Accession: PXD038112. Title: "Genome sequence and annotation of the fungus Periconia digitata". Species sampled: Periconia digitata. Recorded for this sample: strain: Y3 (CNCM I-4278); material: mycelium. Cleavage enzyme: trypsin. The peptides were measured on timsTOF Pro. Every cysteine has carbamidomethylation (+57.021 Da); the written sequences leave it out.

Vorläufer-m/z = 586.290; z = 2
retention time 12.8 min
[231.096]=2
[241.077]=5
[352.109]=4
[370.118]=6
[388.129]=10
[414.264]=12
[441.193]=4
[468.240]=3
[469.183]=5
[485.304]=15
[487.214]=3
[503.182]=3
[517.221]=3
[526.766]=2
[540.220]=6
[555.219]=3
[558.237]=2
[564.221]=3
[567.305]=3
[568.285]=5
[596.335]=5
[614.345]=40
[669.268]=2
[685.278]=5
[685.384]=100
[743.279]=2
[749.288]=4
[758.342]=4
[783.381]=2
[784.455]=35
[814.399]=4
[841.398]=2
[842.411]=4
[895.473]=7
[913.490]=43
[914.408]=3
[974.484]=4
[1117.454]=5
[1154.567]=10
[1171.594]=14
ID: EEEVAEAPVAK
Reliability: secure
Other contenders: none
Backbone bonds with an ion: 6 of 10
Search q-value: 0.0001
Source protein: Eukaryotic translation initiation factor 3 subunit C (NIP1, A0A9W4XYQ9)
Location: 199-209
Protein's organism: Periconia digitata
Peaks accounted for: 414.264 is y4, 485.304 is y5, 614.345 is y6, 685.384 is y7, 784.455 is y8, 913.490 is y9, 388.129 is b3, 558.237 is b5, 596.335 is y6-H2O, 895.473 is y9-H2O, 241.077 is b2-H2O, 370.118 is b3-H2O, 469.183 is b4-H2O, 540.220 is b5-H2O, 669.268 is b6-H2O, 231.096 is a2